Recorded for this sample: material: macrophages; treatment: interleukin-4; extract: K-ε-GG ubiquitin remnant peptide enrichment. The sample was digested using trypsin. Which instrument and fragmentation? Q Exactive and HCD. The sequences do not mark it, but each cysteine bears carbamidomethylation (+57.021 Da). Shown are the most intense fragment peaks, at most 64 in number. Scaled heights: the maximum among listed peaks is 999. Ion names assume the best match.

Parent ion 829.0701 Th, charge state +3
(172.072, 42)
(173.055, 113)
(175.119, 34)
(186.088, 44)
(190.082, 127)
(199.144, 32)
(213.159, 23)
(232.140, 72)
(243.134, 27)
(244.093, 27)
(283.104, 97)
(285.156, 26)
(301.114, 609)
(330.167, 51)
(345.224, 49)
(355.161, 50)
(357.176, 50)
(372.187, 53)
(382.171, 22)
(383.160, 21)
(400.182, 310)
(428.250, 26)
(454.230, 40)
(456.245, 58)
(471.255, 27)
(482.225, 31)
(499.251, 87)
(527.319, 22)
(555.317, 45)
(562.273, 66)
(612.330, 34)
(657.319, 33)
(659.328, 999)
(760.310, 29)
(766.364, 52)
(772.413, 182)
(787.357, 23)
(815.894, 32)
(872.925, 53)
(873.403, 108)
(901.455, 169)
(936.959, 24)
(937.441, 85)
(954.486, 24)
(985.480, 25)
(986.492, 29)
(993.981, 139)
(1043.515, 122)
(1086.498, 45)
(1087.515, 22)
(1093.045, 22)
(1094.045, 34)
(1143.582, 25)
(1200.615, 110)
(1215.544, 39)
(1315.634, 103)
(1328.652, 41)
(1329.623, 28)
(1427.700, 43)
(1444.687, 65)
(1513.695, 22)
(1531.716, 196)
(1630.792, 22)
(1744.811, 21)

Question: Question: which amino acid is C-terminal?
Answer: Arginine (R).

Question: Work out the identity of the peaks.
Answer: 175.12 [y1]; 232.14 [y2]; 345.22 [y3]; 562.27 [y5]; 659.33 [y6]; 330.17 [y6^2]; 772.41 [y7]; 901.46 [y8]; 1143.58 [y9]; 1200.62 [y10]; 1315.63 [y11]; 1444.69 [y12]; 1531.72 [y13]; 766.36 [y13^2]; 1630.79 [y14]; 815.89 [y14^2]; 1744.81 [y15]; 872.93 [y15^2]; 937.44 [y16^2]; 993.98 [y17^2]; 1043.52 [y18^2]; 1093.05 [y19^2]; 173.06 [b2]; 301.11 [b3]; 400.18 [b4]; 499.25 [b5]; 612.33 [b6]; 954.49 [b9]; 1513.70 [y13-18]; 283.10 [b3-18]; 382.17 [b4-18]; 383.16 [b4-17]; 482.23 [b5-17]; 372.19 [a4]; 471.26 [a5]; 186.09 [internal GQ]; 199.14 [internal VV]; 213.16 [internal VL]; 243.13 [internal LE]; 244.09 [internal EN]; 285.16 [internal GQV]; 357.18 [internal LEN]; 456.25 [internal VLEN]

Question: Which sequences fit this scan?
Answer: DGQVVLENVSEDGK(+114.04)ELPGCLGR (confidence 99%)

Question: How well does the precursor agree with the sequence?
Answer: Calculated m/z: 829.0711; error: -1.2 ppm.

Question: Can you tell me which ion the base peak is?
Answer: m/z 659.328 is identified as y6, representing the last 6 residues (PGCLGR), charge 1+.

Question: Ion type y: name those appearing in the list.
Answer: y1, y2, y3, y5, y6, y7, y8, y9, y10, y11, y12, y13, y14, y15, y16, y17, y18 and y19.